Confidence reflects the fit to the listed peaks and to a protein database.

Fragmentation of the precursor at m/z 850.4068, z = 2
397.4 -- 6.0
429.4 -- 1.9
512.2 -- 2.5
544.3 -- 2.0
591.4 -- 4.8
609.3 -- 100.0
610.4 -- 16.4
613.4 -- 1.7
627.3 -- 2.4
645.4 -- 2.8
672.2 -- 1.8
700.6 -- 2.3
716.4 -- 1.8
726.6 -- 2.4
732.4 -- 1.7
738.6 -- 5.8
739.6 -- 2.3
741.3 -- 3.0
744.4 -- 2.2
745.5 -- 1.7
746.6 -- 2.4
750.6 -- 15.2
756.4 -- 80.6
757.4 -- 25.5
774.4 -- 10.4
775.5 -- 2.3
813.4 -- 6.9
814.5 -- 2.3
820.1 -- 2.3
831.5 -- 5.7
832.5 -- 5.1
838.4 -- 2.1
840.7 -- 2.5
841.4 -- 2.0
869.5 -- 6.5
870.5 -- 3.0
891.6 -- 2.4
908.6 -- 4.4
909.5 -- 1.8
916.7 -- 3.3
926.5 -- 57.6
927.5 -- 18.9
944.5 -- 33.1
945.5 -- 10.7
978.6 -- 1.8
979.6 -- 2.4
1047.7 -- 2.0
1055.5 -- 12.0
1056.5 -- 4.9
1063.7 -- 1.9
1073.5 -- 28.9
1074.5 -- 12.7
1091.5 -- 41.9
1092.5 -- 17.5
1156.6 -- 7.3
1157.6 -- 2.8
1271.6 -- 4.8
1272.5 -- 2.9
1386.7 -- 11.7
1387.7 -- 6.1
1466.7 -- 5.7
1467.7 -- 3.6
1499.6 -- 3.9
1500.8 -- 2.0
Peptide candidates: {"SLLDDTEGLFPDYSK": 0.99}
Modifications: none
Formula: C76H114N16O28
Bonds covered: 12 of 14
Annotation: 609.3 y5; 756.4 y6; 926.5 y8; 1091.5 b10; 944.5 b9; 1073.5 b10-H2O; 757.4 y6 M+1; 927.5 y8 M+1; 1092.5 b10 M+1; 610.4 y5 M+1; 750.6 y13^2+; 1074.5 b10-H2O M+1; 1055.5 y9; 1386.7 y12; 945.5 b9 M+1; 774.4 b7; 1156.6 y10; 813.4 b8-H2O; 869.5 y7; 1387.7 y12 M+1; 397.4 y3; 1466.7 b13; 831.5 b8; 1056.5 y9 M+1; 591.4 y5-H2O; 1271.6 y11; 908.6 y8-H2O; 1499.6 y13; 1467.7 b13 M+1; 870.5 y7 M+1; 1272.5 y11 M+1; 645.4 b6; 1157.6 y10 M+1; 512.2 y4; 814.5 b8-H2O M+1; 775.5 b7 M+1; 544.3 b5; 1500.8 y13 M+1; 429.4 b4

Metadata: Organisms in this study: Bathymodiolus thermophilus and Bathymodiolus azoricus. Conditions of this sample: material: gill tissue. Cleaved with trypsin. Fragment m/z values are accurate only to about 0.5.